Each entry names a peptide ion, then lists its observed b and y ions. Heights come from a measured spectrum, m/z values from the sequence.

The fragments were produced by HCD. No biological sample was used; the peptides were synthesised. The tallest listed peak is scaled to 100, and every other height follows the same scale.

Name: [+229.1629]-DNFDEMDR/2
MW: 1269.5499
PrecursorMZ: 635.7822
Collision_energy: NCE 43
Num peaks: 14
175.119 100 y1
290.146 6 y2
345.197 29 b1
421.186 23 y3
459.240 28 b2
550.229 46 y4
606.308 14 b3
665.256 4 y5
721.335 57 b4
812.324 4 y6
850.378 23 b5
926.367 19 y7
981.419 3 b6
1096.445 8 b7

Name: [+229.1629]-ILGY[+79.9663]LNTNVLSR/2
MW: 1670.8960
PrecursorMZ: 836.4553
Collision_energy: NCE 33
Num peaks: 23
175.119 32 y1
262.151 18 y2
343.254 100 b1
345.201 3 y6++
375.235 19 y3
456.338 55 b2
474.303 11 y4
513.360 11 b3
588.346 9 y5
689.394 11 y6
756.389 15 b4
803.437 9 y7
869.474 10 b5
916.521 8 y8
983.516 9 b6
1084.564 3 b7
1159.551 5 y9
1198.607 11 b8
1216.572 29 y10
1297.675 9 b9
1329.656 44 y11
1410.760 6 b10
1497.792 7 b11

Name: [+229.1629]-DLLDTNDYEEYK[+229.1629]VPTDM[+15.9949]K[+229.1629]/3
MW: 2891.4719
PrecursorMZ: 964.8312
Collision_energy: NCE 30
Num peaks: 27
345.197 38 b1
376.276 21 y1
458.281 26 b2
523.311 26 y2
571.365 26 b3
638.338 3 y3
686.392 71 b4
728.418 9 y8++
787.440 6 b5
792.939 9 y9++
836.439 47 y5
857.460 6 y10++
901.483 6 b6
935.507 12 y6
938.992 12 y11++
979.493 100 b12++
1016.510 56 b7
1029.028 82 b13++
1104.051 9 y14++
1161.564 6 y15++
1179.573 9 b8
1185.591 38 b16++
1218.106 6 y16++
1274.648 6 y17++
1308.616 15 b9
1437.658 24 b10
1600.722 9 b11

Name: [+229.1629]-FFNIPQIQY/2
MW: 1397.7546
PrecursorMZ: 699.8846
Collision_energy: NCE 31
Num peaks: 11
182.081 2 y1
310.140 6 y2
377.239 3 b1
423.224 2 y3
524.307 5 b2
638.350 51 b3
648.335 8 y5
751.434 100 b4
848.487 2 b5
976.545 49 b6
1089.629 13 b7

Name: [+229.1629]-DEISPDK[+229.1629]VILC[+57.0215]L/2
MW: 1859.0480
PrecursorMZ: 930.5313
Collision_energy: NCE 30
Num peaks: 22
292.133 13 y2
345.197 17 b1
405.217 4 y3
474.240 26 b2
518.301 1 y4
587.324 21 b3
622.350 20 b7++
671.885 65 b8++
674.356 21 b4
728.427 100 b9++
784.969 91 b10++
864.984 41 b11++
886.436 28 b6
974.627 20 y6
1186.707 12 y8
1243.693 2 b7
1273.739 9 y9
1342.762 2 b8
1386.823 4 y10
1455.846 3 b9
1515.865 3 y11
1568.930 1 b10

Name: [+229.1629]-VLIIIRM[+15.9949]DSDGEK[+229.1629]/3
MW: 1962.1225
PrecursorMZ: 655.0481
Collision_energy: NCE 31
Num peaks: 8
329.239 25 b1
376.276 50 y1
562.340 100 y3
600.373 50 b8++
668.491 25 b4
701.402 75 b10++
764.399 50 y5
817.953 25 y12++

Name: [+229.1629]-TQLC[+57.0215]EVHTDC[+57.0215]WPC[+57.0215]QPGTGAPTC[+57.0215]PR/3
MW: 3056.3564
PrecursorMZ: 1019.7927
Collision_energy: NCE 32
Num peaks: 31
175.119 5 y1
272.172 8 y2
432.202 5 y3
459.276 3 b2
507.245 5 y10++
549.284 30 b7++
572.361 8 b3
599.808 19 b8++
630.303 30 y5
657.321 46 b9++
699.816 11 y13++
701.340 5 y6
732.391 5 b4
737.337 54 b10++
758.361 16 y7
792.856 5 y14++
830.376 24 b11++
859.409 5 y8
861.434 35 b5
916.431 8 y9
958.918 8 b13++
960.502 41 b6
1013.483 100 y10
1022.947 16 b14++
1049.438 3 y18++
1097.561 11 b7
1141.542 11 y11
1301.573 8 y12
1313.636 5 b9
1398.625 51 y13
1659.746 3 b11

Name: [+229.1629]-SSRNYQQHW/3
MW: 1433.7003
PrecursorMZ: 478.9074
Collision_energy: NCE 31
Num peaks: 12
205.097 27 y1
280.671 5 b3++
337.693 7 b4++
342.156 18 y2
404.234 6 b2
419.224 8 b5++
483.254 49 b6++
547.283 100 b7++
615.812 42 b8++
761.337 4 y5
965.500 14 b6
1093.559 18 b7

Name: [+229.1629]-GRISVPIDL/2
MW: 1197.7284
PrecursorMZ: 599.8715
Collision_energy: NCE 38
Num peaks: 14
132.102 4 y1
247.129 9 y2
322.208 10 b4++
360.213 1 y3
371.742 12 b5++
420.269 49 b6++
443.293 2 b2
457.266 11 y4
476.811 21 b7++
534.324 100 b8++
643.409 4 b4
742.477 11 b5
952.614 3 b7
1067.641 2 b8